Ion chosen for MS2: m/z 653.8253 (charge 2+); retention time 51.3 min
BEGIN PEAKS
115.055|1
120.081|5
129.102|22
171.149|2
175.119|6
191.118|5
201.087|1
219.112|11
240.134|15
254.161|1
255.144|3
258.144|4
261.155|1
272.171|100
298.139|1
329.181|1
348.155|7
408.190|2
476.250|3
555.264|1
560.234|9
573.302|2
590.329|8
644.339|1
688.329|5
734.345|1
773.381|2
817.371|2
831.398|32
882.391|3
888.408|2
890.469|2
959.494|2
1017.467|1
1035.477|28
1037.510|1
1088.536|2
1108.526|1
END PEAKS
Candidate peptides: {"QYALPFEADPR": "90%"}
Formula: C60H87N15O18
Mass error: +0.5 ppm
Explained intensity: 67%
Stretches of unproven order: Q1-L4, F6-D9
Annotation: imm. F (120.081) | y1 (175.119) | EA internal (201.087) | y2-H2O (254.161) | y2-NH3 (255.144) | y2 (272.171) | FEA internal (348.155) | b4 (476.250) | PFEAD internal (560.234) | b5 (573.302) | y6 (734.345) | y7 (831.398) | b9-H2O (1017.467) | b9 (1035.477)

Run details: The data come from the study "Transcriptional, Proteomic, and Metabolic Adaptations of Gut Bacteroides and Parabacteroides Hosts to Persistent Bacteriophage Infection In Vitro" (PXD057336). Proteins were cut into peptides with trypsin. Instrument: Orbitrap Exploris 480, HCD.